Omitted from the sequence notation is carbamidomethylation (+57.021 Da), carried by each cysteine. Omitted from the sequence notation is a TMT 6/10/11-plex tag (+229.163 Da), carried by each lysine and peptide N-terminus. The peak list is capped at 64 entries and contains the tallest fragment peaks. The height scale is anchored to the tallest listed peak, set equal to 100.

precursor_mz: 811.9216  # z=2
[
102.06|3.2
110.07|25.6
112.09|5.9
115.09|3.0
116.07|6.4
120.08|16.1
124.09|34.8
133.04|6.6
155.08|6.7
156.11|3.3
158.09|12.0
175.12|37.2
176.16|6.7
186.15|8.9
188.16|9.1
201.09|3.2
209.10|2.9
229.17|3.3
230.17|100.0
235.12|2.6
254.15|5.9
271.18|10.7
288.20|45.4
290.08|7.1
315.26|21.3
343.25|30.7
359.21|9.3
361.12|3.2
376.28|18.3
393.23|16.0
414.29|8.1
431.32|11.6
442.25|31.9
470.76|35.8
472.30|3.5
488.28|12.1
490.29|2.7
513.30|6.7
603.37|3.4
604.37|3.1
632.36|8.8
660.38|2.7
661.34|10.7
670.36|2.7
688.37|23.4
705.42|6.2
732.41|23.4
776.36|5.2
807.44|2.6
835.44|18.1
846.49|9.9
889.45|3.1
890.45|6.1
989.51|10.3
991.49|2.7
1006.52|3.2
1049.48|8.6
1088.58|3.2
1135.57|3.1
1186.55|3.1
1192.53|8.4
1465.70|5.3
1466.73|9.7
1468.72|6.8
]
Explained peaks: [(175.12, "y1 +R"), (288.20, "y2 +L"), (488.28, "y4 +AE"), (890.45, "y7 +ICE"), (991.49, "y8 +T"), (343.25, "b1 +L"), (414.29, "b2 +A"), (632.36, "b3 +W(+31.99)"), (846.49, "b5 +TI"), (1006.52, "b6 +C"), (1135.57, "b7 +E"), (158.09, "y1-NH3"), (271.18, "y2-NH3"), (1192.53, "y9-NH3"), (315.26, "a1"), (604.37, "a3"), (361.12, "internal CEA"), (102.06, "imm. E"), (112.09, "imm. R-NH3"), (133.04, "imm. C(cam)"), (230.17, "tag ion")]
Candidate sequences:
  LAW(+31.99)TICEAELR (highly likely, 90%)
Modifications: dioxidation on W3
Chemical formula: C68[13C]4H116N17[15N]O22S
Monoisotopic mass: 1621.8337 Da
Precursor mass error: -3.1 ppm
Bonds covered: 9 of 10
From protein: Titin (Ttn, A2ASS6)
Organism: Mus musculus
Observed mass: 1621.829 Da
Order not shown by the fragments: A8-E9

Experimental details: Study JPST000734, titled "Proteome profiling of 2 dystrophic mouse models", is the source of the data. The biological source of the sample is Mus musculus. Recorded for this sample: strain: C57BL/6 background; material: tibialis anterior muscle; health: mixed: healthy and Duchenne muscular dystrophy models; time: 80 weeks of age; multiplexed genotypes: wild type, mdx, mdx52 (3 mice each); fraction: IEF fraction 51. The protease used was trypsin. Data were collected with HCD fragmentation on Q Exactive.